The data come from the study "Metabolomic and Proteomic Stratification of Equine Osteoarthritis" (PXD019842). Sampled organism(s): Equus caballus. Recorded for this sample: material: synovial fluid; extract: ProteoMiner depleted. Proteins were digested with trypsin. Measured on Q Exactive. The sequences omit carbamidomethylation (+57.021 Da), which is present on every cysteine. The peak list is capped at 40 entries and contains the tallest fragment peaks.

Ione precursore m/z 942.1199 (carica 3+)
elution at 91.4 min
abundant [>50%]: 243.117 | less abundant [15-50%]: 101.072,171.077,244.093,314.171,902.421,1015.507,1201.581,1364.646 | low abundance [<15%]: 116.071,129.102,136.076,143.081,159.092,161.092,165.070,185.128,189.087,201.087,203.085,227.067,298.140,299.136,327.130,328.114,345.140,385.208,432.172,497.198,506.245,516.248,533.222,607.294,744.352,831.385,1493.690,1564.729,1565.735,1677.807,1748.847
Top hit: STQDTVMALEALAEYWIASHTTEEK
Estimated confidence: confident
Mods: none
Chemical formula: C123H190N30O44S
Monoisotopic mass: 2823.3273 Da
Explained intensity: 69%
Bond coverage: 15 of 24
Organism: Equus caballus
Stretches of unproven order: S1-T2, Q3-D4, V6-E10, T22-K25
Annotation:
101.072  imm. Q
129.102  y1-H2O+
136.076  imm. Y
159.092  imm. W
161.092  a2+
171.077  b2-H2O+
185.128  internal AL
189.087  b2+
201.087  internal EA
203.085  internal MA
244.093  internal QD
299.136  b3-H2O+
314.171  internal ALE
327.130  internal TQD-H2O
345.140  internal TQD
385.208  internal ALEA
432.172  b4+
506.245  y4+
533.222  b5+
607.294  y5+
744.352  y6+
831.385  y7+
902.421  y8+
1015.507  y9+
1201.581  y10+
1364.646  y11+
1493.690  y12+
1564.729  y13+
1565.735  y13+ M+1
1677.807  y14+
1748.847  y15+